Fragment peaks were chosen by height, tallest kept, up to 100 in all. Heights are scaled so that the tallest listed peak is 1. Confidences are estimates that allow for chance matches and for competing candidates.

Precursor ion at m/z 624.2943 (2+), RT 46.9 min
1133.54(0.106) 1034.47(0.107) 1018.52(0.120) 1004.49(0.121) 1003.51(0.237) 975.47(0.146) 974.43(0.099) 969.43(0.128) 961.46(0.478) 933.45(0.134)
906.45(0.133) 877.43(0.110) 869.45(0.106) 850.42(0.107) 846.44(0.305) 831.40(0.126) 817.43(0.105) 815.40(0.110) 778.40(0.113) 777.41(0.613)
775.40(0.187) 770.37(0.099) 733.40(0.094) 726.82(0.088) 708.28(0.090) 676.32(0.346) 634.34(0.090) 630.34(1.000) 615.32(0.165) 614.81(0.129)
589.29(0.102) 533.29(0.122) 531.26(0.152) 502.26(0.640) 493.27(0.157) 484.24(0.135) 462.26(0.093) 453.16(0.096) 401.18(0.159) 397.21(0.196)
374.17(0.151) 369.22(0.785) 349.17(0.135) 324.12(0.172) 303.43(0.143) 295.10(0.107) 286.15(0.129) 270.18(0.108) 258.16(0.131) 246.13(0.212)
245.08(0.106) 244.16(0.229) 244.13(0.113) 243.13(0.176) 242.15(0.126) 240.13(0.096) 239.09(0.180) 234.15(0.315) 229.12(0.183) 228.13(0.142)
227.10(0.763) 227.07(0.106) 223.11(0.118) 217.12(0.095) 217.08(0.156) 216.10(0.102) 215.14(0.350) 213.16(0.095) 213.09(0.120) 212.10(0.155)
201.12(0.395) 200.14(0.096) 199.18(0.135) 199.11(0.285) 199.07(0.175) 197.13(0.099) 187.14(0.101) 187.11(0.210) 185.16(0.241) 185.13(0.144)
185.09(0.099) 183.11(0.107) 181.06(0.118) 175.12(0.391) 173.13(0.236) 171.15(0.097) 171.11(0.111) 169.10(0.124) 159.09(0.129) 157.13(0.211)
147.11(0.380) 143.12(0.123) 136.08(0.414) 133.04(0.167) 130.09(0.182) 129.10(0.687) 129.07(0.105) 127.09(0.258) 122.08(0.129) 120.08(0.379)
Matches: {"EDPEFPAIDSK": "confident"}
Elemental formula: C55H82N12O21 | Monoisotopic mass: 1246.5717 Da | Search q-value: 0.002 | Protein match: Calpain-9 (Capn9, A0A2B4RM86) | Taxon: Stylophora pistillata | Neutral mass: 1246.574 Da | Peptide ends: one end was not made by the enzyme | Order taken from the database: E1-D2
Identified fragments:
  120.08 imm. F
  129.10 y1-H2O
  130.09 y1-NH3
  147.11 y1
  217.08 a2
  217.12 y2-NH3
  227.07 b2-H2O
  234.15 y2
  245.08 b2
  324.12 b3-H2O
  349.17 y3
  374.17 int(PEF)
  397.21 int(PAID)
  453.16 b4-H2O
  462.26 y4
  484.24 int(PAIDS)
  502.26 y9^2
  533.29 y5
  630.34 y6
  777.41 y7
  906.45 y8
  1003.51 y9

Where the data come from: Digestion protease: trypsin. The fragments were produced by HCD.